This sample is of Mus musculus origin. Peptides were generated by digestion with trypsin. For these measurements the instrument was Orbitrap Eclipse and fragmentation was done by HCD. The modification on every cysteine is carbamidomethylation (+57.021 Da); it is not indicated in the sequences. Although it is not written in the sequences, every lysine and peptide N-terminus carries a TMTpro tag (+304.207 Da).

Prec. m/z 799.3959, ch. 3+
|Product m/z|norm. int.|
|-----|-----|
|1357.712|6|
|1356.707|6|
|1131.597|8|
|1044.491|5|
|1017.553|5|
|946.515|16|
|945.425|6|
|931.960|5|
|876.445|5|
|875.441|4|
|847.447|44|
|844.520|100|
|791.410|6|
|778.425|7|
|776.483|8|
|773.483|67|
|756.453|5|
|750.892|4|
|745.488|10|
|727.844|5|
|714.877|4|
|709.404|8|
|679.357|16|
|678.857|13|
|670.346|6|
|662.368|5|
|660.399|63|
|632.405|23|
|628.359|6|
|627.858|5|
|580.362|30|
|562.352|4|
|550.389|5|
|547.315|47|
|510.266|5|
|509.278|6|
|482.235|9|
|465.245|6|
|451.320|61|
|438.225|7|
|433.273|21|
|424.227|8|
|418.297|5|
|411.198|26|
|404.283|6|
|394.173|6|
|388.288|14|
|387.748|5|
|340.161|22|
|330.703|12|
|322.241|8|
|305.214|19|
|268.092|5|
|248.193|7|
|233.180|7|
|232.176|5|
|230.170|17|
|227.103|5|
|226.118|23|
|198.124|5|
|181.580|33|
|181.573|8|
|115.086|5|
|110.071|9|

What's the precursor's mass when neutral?
Neutral mass: 2395.166 Da; formula: (m/z − 1.00728) × 3.

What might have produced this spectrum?
1. QNLLAPQNAVS(ph)S(ph)EEK (firm)

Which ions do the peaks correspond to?
int PQ-CO 198.12
int PQ 226.12
cleaved tag 305.21
int PQN 340.16
int APQN 411.20
b1 433.27
y1 451.32
int PQNAV 510.27
b2 547.32
y2-H2O 562.35
y2 580.36
a3 632.41
b3 660.40
y3 709.40
y10-H3PO4++ 727.84
a4 745.49
b4-NH3 756.45
b4 773.48
y4-H3PO4 778.43
b5 844.52
y13-H3PO4++ 876.45
y5-H3PO4 945.43
y6-H3PO4 1044.49

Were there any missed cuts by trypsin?
It has none.